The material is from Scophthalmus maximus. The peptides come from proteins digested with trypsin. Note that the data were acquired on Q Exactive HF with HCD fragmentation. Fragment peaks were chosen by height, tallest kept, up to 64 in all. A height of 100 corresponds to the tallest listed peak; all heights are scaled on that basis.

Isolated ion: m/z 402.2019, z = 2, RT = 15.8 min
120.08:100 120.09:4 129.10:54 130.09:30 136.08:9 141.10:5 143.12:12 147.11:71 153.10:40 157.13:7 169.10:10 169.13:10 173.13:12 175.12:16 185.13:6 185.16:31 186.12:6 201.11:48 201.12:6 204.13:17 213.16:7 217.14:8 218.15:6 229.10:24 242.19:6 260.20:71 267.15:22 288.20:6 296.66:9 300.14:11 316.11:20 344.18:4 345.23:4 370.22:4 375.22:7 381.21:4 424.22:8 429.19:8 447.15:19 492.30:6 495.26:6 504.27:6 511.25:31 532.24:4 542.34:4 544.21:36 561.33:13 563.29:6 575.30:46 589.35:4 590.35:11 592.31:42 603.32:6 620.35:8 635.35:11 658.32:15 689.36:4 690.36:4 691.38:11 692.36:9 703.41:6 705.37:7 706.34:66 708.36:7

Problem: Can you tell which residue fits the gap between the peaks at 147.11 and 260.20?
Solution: Gap of 113.09 observed, consistent with residue mass 113.08 for leucine or isoleucine (L/I).

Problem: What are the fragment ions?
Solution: 147.11 -> y1 +K, 260.20 -> y2 +I, 375.22 -> y3 +D, 504.27 -> y4 +E, 575.30 -> y5 +A, 706.34 -> y6 +M, 229.10 -> b2 +PM, 300.14 -> b3 +A, 544.21 -> b5 +ED, 129.10 -> y1-18, 130.09 -> y1-17, 242.19 -> y2-18, 201.11 -> a2, 316.11 -> internal AED, 447.15 -> internal MAED

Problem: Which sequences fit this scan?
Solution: PMAEDIK
Probability correct: 0.99

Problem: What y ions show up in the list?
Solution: y1, y2, y3, y4, y5 and y6.

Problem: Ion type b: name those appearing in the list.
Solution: b2, b3 and b5.